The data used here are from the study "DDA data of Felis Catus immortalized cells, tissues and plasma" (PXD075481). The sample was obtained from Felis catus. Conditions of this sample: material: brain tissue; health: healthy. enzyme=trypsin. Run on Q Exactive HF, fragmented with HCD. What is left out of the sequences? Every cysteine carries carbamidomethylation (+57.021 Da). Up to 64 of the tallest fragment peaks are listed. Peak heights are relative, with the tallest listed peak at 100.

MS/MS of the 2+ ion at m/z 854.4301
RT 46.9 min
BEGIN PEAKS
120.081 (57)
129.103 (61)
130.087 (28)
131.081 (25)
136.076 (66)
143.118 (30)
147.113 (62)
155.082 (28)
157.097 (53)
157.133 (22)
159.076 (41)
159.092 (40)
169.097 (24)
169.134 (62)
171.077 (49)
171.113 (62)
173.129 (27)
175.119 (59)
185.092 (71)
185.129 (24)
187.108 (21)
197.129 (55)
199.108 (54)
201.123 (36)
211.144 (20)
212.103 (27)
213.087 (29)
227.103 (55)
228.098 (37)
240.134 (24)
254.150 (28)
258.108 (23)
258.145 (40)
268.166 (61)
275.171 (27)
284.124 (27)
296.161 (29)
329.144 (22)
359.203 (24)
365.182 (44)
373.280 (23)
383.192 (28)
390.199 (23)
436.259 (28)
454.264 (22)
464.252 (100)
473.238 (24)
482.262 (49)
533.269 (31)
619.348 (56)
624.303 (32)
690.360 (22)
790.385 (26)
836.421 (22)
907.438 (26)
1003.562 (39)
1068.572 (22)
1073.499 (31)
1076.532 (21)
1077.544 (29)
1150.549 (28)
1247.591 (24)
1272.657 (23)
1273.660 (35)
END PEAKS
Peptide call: SPEPEATLTYPFLDK
ID confidence: 60%
Runners-up: none
Precursor neutral mass: 1706.846 Da
Assigned peaks:
* 120.081 = F immonium
* 129.103 = y(1)-H2O
* 130.087 = y(1)-NH3
* 136.076 = Y immonium
* 147.113 = y(1)
* 157.097 = a(2)
* 185.092 = b(2)
* 619.348 = y(5)